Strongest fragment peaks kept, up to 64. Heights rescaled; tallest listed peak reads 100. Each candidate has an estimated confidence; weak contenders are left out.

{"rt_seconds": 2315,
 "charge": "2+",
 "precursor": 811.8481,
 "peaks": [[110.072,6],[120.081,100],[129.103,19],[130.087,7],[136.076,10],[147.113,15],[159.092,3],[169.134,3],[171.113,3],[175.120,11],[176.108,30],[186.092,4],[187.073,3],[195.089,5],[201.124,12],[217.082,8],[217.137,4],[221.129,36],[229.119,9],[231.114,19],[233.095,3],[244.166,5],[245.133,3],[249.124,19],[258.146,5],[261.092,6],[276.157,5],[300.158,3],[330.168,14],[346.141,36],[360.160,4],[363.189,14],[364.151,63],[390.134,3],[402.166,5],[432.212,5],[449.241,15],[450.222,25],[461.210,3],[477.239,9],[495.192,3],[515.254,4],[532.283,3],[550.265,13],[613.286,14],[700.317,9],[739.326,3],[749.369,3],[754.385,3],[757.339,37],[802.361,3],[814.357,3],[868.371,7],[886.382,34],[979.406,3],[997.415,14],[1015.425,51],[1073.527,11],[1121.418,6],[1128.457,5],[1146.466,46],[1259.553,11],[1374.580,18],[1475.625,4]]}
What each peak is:
y1 +K	147.113
y2 +E	276.157
y3 +S	363.189
y4 +S	450.222
y5 +Y	613.286
y6 +S	700.317
y7 +G	757.339
y8 +E	886.382
y9 +E	1015.425
y10 +M	1146.466
y11 +L	1259.553
y12 +D	1374.580
y13 +T	1475.625
b2 +FT	249.124
b3 +D	364.151
b4 +L	477.239
y1-18	129.103
y1-17	130.087
y2-18	258.146
y4-18	432.212
y7-18	739.326
y8-18	868.371
y9-18	997.415
y10-18	1128.457
b2-18	231.114
b3-18	346.141
a2	221.129
a4	449.241
internal EG	187.073
internal DL-28	201.124
internal TD	217.082
internal LM-28	217.137
internal DL	229.119
internal ME-28	233.095
internal LM	245.133
internal ME	261.092
internal TDL	330.168
internal DLM	360.160
internal MEE	390.134
internal TDLM	461.210
Imm-F	120.081
Imm-Y	136.076
Candidate: FTDLMEEGSYSSEK
Certainty: very high, 99%
Alternative assignments: none
Calculated monoisotopic mass: 1621.6818 Da
Precursor mass error: -0.1 ppm
Explained intensity: 85%

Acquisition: For digestion, trypsin was used. The data were collected using HCD fragmentation.